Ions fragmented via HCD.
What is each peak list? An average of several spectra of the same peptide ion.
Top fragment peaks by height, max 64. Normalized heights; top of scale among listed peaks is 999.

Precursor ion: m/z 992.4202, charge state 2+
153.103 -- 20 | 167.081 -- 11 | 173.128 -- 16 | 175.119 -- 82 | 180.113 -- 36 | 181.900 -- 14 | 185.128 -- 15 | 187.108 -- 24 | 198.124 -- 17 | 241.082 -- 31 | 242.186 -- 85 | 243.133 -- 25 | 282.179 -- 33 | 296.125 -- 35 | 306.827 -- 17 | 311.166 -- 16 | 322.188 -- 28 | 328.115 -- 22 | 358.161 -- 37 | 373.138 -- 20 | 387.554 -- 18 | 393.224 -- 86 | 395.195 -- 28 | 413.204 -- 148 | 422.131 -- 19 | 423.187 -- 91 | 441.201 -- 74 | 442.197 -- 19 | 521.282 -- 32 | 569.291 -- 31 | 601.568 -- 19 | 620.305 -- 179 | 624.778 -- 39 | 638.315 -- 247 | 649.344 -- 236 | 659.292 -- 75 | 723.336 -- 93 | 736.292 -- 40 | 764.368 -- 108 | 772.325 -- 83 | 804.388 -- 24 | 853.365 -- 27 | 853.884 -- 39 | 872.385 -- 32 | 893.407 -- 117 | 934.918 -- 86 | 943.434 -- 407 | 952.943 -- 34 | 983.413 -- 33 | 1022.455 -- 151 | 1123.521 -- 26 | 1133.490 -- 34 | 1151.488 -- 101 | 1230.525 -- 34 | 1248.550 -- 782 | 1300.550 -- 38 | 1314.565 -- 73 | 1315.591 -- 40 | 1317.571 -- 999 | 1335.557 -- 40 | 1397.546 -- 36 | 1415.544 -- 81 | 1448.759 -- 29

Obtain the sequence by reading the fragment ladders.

A neutral mass of 1982.826 Da follows from the precursor at m/z 992.4202 with charge 2+.

The y ions, taken from the C-terminus, build up from water plus a proton (19.018):
y1 175.119: +156.101 = R
y2 322.188: +147.069 = F
y3 393.224: +71.036 = A
y4 521.282: +128.058 = Q
y5 649.344: +128.062 = Q
y6 764.368: +115.024 = D
y7 893.407: +129.039 = E
y8 1022.455: +129.048 = E
y9 1151.488: +129.033 = E
y10 1248.550: +97.062 = P
y11 1415.544: +166.994 = S(+79.97)
Subtracting the last y ion from MH+: 568.29 = an open gap

b series, read from the N-terminus, starting from a proton (1.007):
b2 241.082: +240.075 = a mass that would fit C + H
b3 328.115: +87.033 = S
b4 441.201: +113.086 = L/I
b5 569.291: +128.090 = K
b6 736.292: +167.001 = S(+79.97)

Reading, N- to C-terminus: <240.075>SLKS(+79.97)PEEEDQQAFR (unresolved stretches are given as masses). L is written for L/I.

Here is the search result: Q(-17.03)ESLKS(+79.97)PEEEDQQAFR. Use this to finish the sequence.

Q(-17.03)E accounts for the 240.075 gap (calc. 240.075).
Whole peptide: calculated 1982.826 Da, measured 1982.826.

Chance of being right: 99%
Peak labels: 175.119 y1, 241.082 b2, 242.186 internal-LK, 322.188 y2, 328.115 b3, 373.138 internal-EDQ, 393.224 y3, 413.204 a4, 423.187 b4-H2O, 441.201 b4, 442.197 b4 13C, 521.282 y4, 569.291 b5, 624.778 y10²⁺, 638.315 b6-H3PO4, 649.344 y5, 659.292 y11-H3PO4²⁺, 723.336 y12-H3PO4²⁺, 736.292 b6, 764.368 y6, 772.325 y12²⁺, 872.385 y14²⁺, 893.407 y7, 943.434 precursor-H3PO4²⁺, 983.413 precursor-H2O²⁺, 1022.455 y8, 1133.490 y9-H2O, 1151.488 y9, 1248.550 y10, 1317.571 y11-H3PO4, 1397.546 y11-H2O, 1415.544 y11